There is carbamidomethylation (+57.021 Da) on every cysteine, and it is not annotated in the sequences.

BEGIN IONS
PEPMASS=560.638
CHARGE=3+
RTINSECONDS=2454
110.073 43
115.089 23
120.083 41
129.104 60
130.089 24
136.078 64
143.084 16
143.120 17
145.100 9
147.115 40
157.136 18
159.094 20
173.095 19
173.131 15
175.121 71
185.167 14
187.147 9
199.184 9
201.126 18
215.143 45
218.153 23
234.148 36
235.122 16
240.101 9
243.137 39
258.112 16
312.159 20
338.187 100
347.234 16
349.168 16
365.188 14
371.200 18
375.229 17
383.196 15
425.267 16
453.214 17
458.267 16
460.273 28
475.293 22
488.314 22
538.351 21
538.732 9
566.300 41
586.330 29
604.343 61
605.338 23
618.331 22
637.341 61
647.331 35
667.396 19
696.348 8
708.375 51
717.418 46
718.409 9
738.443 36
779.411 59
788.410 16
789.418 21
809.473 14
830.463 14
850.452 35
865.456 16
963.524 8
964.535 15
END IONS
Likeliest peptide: LSPHNPALAAAALDYR (secure, 99%)
Chemical formula: C75H118N22O22
Share of listed intensity explained: 36%
Organism: Homo sapiens
Neutral mass: 1678.892 Da
Order taken from the database: L1-S2, P3-L8
Peak labels: 338.187 y2, 175.121 y1, 136.078 imm. Y, 637.341 y5, 779.411 y7, 708.375 y6, 110.073 imm. H, 566.300 y4, 850.452 y8, 371.200 AALD internal, 201.126 b2, 453.214 y3, 349.168 PHN internal, 173.131 a2, 830.463 b8

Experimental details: The sample was prepared from Homo sapiens. Fragmentation | HCD.